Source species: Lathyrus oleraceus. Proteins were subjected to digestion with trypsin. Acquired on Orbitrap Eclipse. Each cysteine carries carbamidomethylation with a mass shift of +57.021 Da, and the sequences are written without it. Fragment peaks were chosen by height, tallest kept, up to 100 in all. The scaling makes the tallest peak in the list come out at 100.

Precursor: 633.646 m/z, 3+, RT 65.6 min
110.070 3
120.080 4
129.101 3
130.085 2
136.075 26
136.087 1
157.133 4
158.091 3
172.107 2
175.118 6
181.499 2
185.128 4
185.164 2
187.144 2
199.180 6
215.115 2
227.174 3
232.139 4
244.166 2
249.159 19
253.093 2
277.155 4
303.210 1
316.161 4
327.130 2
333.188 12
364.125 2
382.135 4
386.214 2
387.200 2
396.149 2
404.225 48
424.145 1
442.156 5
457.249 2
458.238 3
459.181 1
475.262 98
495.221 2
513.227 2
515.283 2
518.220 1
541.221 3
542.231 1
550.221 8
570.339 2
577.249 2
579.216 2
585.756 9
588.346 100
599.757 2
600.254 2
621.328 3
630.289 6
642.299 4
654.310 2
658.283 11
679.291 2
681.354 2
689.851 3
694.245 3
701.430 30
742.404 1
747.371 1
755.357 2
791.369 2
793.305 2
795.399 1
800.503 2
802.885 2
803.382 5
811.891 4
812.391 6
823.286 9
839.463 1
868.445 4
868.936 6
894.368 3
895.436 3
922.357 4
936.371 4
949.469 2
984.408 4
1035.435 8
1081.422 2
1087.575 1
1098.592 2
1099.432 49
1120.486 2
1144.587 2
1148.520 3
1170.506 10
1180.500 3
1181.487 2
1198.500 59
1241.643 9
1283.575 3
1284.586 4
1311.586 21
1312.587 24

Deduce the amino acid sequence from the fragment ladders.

The precursor ion (m/z 633.646, charge 3+) has a neutral mass of 1897.916 Da.

y series read C-terminus first; origin at water plus a proton (19.018):
y1 175.118: +156.100 = R
y2 232.139: +57.021 = G
y3 333.188: +101.049 = T
y4 404.225: +71.037 = A
y5 475.262: +71.037 = A
y6 588.346: +113.084 = L/I
y7 701.430: +113.084 = L/I
y8 800.503: +99.073 = V
y? 1087.575: +287.072 = an unresolved gap
y? 1144.587: +57.012 = G
y? 1241.643: +97.056 = P
Subtracting the last y ion from MH+: 657.28 = an unresolved gap

b ions read from the N-terminal end; the starting point is a proton (1.007):
b2 277.155: +276.148 = a gap that fits L/I + Y (order open)
b? 658.283: +381.128 = an unresolved gap
b? 984.408: +326.125 = possibly Y + Y
b? 1099.432: +115.024 = D
b? 1198.500: +99.068 = V
b? 1311.586: +113.086 = L/I

Between the cleavages of b 984.408 and y 1087.575, by the precursor mass: 172.05 = a gap that fits D + G (order open)

Putting the steps together: [276.148][381.128]PG[172.05]DVLLAATGR. This is not a full sequence. Each L may be isoleucine.

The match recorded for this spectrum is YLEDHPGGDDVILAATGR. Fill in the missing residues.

Gap 276.148 -> YL (276.147)
Gap 381.128 -> EDH (381.128)
Gap 172.05 -> GD (172.048)
Its calculated mass is 1897.917 Da, and the precursor gives 1897.916.

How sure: 99%
Fragment matches: immonium H (110.070), immonium Y (136.075), int LA-CO (157.133), y1-NH3 (158.091), y1 (175.118), int LA (185.128), int IL-CO (199.180), y2-NH3 (215.115), int IL (227.174), y2 (232.139), a2 (249.159), int DH (253.093), b2 (277.155), y3-NH3 (316.161), int PGGD (327.130), y3 (333.188), int EDH-H2O (364.125), int EDH (382.135), y4-H2O (386.214), y4-NH3 (387.200), y4 (404.225), int PGGDD (442.156), y5-H2O (457.249), y5-NH3 (458.238), y5 (475.262), int LEDH (495.221), int PGGDDV (541.221), b10²⁺ (550.221), y6-H2O (570.339), y6 (588.346), b11²⁺ (599.757), b11²⁺+i (600.254), y13²⁺ (621.328), a5 (630.289), b5 (658.283), y14²⁺ (689.851), y7 (701.430), y15²⁺ (747.371), y8 (800.503), y16-H2O²⁺ (802.885), y16-NH3²⁺ (803.382), y16²⁺ (811.891), y16²⁺+i (812.391), b9 (984.408), b10-H2O (1081.422), y11 (1087.575), b10 (1099.432), y12 (1144.587), a11 (1170.506), b11-H2O (1180.500), b11 (1198.500), y13 (1241.643), b12 (1311.586), b12+i (1312.587)